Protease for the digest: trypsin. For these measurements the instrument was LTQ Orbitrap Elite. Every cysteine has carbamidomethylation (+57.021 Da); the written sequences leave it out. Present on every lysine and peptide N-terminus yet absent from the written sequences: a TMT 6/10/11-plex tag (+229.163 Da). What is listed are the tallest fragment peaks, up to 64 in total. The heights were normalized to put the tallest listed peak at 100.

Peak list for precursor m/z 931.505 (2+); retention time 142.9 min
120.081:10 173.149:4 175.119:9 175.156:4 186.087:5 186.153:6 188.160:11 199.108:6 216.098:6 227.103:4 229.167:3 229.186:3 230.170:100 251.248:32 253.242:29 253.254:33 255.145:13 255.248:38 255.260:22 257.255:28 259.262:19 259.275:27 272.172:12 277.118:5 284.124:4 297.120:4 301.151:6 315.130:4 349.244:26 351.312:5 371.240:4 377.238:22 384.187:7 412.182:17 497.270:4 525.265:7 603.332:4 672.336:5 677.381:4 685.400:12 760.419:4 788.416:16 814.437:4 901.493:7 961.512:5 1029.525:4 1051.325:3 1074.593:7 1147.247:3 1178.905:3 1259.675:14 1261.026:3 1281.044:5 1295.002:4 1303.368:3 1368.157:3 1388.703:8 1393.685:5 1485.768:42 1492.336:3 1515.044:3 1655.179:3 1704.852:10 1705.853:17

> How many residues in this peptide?
14 residues.

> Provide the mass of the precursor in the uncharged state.
The neutral mass is 1860.995 Da, from (m/z − 1.00728) × 2.

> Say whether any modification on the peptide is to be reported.
The answer is no.

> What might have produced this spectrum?
#1 FPEGQIFESQVVPR [99%]

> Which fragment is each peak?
[(120.081, "F immonium"), (175.119, "y1"), (230.170, "cleaved tag"), (255.145, "y2-NH3"), (272.172, "y2"), (284.124, "internal PEG"), (297.120, "internal EGQ-H2O"), (315.130, "internal EGQ"), (349.244, "a1"), (371.240, "y3"), (377.238, "b1"), (412.182, "internal PEGQ"), (525.265, "internal PEGQI"), (603.332, "b3"), (672.336, "internal PEGQIF"), (685.400, "y6"), (760.419, "a5"), (788.416, "b5"), (814.437, "y7"), (901.493, "b6"), (961.512, "y8"), (1074.593, "y9"), (1259.675, "y11"), (1388.703, "y12"), (1485.768, "y13")]